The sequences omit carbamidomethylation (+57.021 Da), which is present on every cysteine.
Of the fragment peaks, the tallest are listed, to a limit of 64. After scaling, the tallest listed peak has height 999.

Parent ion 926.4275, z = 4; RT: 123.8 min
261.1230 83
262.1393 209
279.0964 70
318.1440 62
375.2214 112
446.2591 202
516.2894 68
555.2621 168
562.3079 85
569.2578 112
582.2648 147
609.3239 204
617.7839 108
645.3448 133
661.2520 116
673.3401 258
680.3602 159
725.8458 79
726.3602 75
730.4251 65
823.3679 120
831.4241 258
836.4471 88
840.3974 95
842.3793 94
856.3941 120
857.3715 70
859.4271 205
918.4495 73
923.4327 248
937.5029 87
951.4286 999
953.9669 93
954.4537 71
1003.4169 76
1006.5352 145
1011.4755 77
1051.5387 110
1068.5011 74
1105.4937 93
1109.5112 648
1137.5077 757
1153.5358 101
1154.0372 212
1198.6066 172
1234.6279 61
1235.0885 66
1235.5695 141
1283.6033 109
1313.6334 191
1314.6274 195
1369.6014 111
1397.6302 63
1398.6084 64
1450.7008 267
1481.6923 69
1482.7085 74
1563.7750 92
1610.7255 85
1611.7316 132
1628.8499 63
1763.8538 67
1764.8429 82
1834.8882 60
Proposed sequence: YDFRPSGQWPYGNNDAAAEIHDFNTGVAYAIDK
Conf.: confident, 99%
PTMs: none; Calculated mass: 3701.6811 Da; Intensity explained: 66%; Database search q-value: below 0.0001
Annotated peaks: 261.1230 [int(PY)]; 262.1393 [y2]; 279.0964 [b2]; 318.1440 [int(PYG)]; 375.2214 [y3]; 446.2591 [y4]; 569.2578 [b9²⁺]; 582.2648 [b4]; 609.3239 [y5]; 617.7839 [b10²⁺]; 661.2520 [int(PYGNND)]; 680.3602 [y6]; 725.8458 [y13²⁺]; 823.3679 [b7]; 836.4471 [y8]; 923.4327 [a8]; 937.5029 [y9]; 951.4286 [b8]; 1051.5387 [y10]; 1109.5112 [a9]; 1137.5077 [b9]; 1153.5358 [y22²⁺]; 1154.0372 [y22²⁺ isotope]; 1198.6066 [y11]; 1283.6033 [y24²⁺]; 1313.6334 [y12]; 1314.6274 [y12 isotope]; 1397.6302 [b11]; 1450.7008 [y13]; 1563.7750 [y14]; 1763.8538 [y16]; 1764.8429 [y16 isotope]; 1834.8882 [y17]

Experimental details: In terms of species, the sample is from Mytilus edulis. Sample conditions: material: digestive gland mitochondria; extract: phosphoprotein enrichment; treatment: normoxic control. Digestion was done with trypsin. Instrument: Q Exactive.